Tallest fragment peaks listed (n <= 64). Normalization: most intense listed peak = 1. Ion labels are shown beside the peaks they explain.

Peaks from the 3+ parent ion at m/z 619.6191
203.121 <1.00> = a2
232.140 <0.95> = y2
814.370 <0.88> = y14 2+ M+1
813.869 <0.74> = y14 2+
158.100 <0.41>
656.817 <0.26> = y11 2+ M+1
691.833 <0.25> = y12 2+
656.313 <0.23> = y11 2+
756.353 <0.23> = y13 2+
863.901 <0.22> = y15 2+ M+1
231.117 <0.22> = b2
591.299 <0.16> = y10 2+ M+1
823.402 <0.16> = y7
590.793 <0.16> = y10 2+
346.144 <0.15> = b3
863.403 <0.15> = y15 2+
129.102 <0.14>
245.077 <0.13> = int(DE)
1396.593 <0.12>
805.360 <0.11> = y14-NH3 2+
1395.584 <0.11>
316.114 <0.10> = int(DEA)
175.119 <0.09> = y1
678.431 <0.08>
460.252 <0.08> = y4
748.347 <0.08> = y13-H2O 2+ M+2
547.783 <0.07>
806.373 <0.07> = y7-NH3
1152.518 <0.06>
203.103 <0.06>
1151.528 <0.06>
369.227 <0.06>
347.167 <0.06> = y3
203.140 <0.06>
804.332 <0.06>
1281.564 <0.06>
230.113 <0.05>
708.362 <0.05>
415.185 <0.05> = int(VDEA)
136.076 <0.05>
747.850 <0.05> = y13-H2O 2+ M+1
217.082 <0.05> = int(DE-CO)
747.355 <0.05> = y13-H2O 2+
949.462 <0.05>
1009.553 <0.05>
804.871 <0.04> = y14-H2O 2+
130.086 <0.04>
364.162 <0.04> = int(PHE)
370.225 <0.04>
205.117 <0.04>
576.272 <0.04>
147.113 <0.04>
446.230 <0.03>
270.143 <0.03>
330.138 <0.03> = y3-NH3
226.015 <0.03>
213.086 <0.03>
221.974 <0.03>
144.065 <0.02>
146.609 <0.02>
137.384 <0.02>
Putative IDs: {"MVDEAMSNRPHEIDGR": 0.99}
Mods: none | Mass error: +2.7 ppm | Matched intensity: 77% | Bond coverage: 11 of 15 | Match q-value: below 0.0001 | Protein's organism: Diaphorina citri | Neutral mass: 1855.835 Da

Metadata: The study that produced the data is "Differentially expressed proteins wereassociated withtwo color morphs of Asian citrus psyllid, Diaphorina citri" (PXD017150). The sample derives from Diaphorina citri. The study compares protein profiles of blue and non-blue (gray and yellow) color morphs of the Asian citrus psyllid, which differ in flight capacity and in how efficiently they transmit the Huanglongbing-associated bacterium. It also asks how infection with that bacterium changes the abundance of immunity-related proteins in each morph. Protease used: trypsin. Analysis was carried out on Q Exactive.